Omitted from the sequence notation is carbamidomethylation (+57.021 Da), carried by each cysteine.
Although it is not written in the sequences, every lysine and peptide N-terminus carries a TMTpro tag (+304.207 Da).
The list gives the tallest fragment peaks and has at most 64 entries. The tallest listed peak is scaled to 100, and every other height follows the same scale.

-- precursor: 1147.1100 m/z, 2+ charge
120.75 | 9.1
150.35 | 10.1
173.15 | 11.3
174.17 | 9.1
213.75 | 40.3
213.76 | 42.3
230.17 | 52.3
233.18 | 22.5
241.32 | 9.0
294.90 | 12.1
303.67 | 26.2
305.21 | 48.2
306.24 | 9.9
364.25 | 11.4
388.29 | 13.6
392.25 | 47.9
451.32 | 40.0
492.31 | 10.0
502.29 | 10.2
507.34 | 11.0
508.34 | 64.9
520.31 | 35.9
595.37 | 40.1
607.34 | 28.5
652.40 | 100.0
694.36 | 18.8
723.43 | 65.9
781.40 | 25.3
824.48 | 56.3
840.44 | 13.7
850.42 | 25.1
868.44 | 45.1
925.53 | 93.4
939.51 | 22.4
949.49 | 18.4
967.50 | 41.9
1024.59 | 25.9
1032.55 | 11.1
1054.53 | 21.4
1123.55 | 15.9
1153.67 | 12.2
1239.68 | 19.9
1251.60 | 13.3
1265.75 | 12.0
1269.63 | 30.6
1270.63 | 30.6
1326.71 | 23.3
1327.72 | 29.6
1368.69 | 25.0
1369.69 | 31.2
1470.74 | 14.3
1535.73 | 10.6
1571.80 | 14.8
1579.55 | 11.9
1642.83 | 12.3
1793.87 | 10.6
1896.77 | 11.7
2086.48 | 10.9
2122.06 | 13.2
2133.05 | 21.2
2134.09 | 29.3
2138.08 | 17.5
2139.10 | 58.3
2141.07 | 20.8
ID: SQSSSSVSSQVTTAGSGK
Reliability: very strong
Formula: C81[13C]14H163N23[15N]4O37 | Calculated mass: 2292.2054 Da | Intensity explained: 66% | Bonds covered: 16 of 17 | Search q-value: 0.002 | Source protein: CDKN2A-interacting protein (CDKN2AIP, Q9NXV6) | Species: Homo sapiens | Measured neutral mass: 2292.205 Da | Specificity: one end was not made by the enzyme | Residues whose order the peaks leave open: S9-Q10
Matched peaks: intact tag at 305.21 | a1 at 364.25 | b1 at 392.25 | y1 at 451.32 | a2 at 492.31 | b2-H2O at 502.29 | y2 at 508.34 | b2 at 520.31 | y3 at 595.37 | b3 at 607.34 | y4 at 652.40 | b4 at 694.36 | y5 at 723.43 | b5 at 781.40 | y6 at 824.48 | a6 at 840.44 | b6-H2O at 850.42 | b6 at 868.44 | y7 at 925.53 | a7 at 939.51 | b7-H2O at 949.49 | b7 at 967.50 | y8 at 1024.59 | b8 at 1054.53 | b9-H2O at 1123.55 | y10 at 1239.68 | b10-H2O at 1251.60 | b10 at 1269.63 | b10 isotope at 1270.63 | y11 at 1326.71 | y11 isotope at 1327.72 | b11 at 1368.69 | b11 isotope at 1369.69

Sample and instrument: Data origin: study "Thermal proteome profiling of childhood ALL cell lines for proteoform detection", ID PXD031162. The specimen is from Homo sapiens. The sample: material: cells; health: childhood B cell precursor acute lymphoblastic leukemia; extract: soluble protein after heat treatment; fraction: 56. Cleaved with trypsin. Instrument = Q Exactive HF; fragmentation = HCD.